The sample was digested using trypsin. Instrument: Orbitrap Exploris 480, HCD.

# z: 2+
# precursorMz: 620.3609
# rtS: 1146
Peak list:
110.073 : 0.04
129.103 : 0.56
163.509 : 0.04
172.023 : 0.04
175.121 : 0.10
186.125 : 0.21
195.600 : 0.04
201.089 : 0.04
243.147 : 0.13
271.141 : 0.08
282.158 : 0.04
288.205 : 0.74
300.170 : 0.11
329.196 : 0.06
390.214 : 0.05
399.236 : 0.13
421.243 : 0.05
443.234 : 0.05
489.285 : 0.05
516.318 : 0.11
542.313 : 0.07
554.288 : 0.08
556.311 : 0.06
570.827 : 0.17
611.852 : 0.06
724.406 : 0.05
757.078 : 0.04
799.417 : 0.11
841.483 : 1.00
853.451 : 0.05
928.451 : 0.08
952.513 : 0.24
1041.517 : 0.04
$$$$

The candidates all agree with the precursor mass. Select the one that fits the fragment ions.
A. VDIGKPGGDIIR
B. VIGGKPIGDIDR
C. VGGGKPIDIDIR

Option C.

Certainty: 0.99
Explained peaks: 841.483 -> y7 | 288.205 -> y2 | 129.103 -> a2 | 952.513 -> b10 | 186.125 -> a3 | 570.827 -> y11++ | 243.147 -> a4 | 399.236 -> b5 | 516.318 -> y4 | 300.170 -> int GGGK | 175.121 -> y1 | 271.141 -> b4 | 554.288 -> int PIDID | 542.313 -> y10++ | 611.852 -> prec-NH3++ | 421.243 -> y7++ | 724.406 -> b8